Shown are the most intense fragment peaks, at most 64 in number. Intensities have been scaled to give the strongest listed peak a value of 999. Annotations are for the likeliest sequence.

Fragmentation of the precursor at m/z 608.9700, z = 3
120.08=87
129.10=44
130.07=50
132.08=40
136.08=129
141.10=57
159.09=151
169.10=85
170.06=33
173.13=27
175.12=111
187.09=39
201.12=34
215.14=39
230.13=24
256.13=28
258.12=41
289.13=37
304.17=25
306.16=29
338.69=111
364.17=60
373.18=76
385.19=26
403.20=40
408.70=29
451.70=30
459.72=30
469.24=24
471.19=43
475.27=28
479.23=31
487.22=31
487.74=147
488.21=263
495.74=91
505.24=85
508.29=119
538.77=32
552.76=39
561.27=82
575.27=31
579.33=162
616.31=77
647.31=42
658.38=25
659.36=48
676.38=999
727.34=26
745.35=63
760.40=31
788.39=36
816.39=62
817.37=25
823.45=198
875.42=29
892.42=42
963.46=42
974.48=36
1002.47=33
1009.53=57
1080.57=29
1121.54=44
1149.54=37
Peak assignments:
y6 676.38
b4 488.21
y7 823.45
y5 579.33
Imm-W 159.09
y4 508.29
y6^2 338.69
y1 175.12
Imm-F 120.08
internal PA 169.10
b5 616.31
b3 373.18
b6 745.35
b7 816.39
b6-H2O^2 364.17
internal PA-CO 141.10
y8 1009.53
y6-NH3 659.36
a9 1121.54
b4-NH3 471.19
internal AW 258.12
internal FPAS 403.20
b9 1149.54
b8 1002.47
b9^2 575.27
b7^2 408.70
y9 1080.57
internal PAS 256.13
b6-H2O 727.34
y6-H2O 658.38
internal AW-CO 230.13
Proposed peptides: {"RSEDKEAWFPASFVR": "90%"}
Modified residues: none; Theoretical neutral mass: 1823.8955 Da; Mass error: -4.0 ppm; Share of listed intensity explained: 68%; Taxon: Homo sapiens
Further peaks fit a co-eluting peptide: ELVDLGDGRDK (2+, m/z 608.81): y4 475.27, y6 647.31, y7 760.40, y8 875.42

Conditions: Organism of origin: Homo sapiens. MS/MS fragmentation: HCD.